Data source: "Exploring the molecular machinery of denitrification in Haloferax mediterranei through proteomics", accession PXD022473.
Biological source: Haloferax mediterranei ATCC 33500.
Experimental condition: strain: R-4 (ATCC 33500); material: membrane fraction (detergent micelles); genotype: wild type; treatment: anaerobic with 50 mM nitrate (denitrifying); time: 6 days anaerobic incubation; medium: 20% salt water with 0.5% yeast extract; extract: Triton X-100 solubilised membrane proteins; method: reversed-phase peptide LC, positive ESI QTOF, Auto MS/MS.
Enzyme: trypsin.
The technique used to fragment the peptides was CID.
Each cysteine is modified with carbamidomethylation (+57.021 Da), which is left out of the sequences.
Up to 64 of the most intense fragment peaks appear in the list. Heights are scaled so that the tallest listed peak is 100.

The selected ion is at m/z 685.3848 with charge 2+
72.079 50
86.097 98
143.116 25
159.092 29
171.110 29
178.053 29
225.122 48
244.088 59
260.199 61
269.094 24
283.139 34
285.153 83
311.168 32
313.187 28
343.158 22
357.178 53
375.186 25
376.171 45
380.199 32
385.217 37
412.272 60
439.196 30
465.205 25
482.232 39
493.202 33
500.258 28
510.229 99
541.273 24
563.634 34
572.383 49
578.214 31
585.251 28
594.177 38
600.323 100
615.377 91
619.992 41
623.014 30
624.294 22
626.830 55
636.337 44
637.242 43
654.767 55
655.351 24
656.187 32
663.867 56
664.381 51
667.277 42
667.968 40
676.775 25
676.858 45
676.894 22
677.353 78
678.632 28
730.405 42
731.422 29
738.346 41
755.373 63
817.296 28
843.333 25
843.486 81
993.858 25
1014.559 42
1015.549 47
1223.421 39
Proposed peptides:
1. VANAGNLDPSK(+43.01)IK: medium
2. VANAGNLDPSKIK(+43.01): very low
These differ only in where the modification sits.
Assigned peaks for the leading candidate:
| m/z | ion |
|---|---|
| 72.079 | V immonium |
| 86.097 | L/I immonium |
| 143.116 | a2 |
| 171.110 | b2 |
| 260.199 | y2 |
| 285.153 | b3 |
| 343.158 | int(NLD) |
| 510.229 | b6-NH3 |
| 600.323 | y11^2 |
| 615.377 | y5 |
| 626.830 | y12-H2O^2 |
| 676.858 | prec-NH3^2 |
| 730.405 | y6 |
| 738.346 | b8-NH3 |
| 755.373 | b8 |
| 843.486 | y7 |
| 1014.559 | y9 |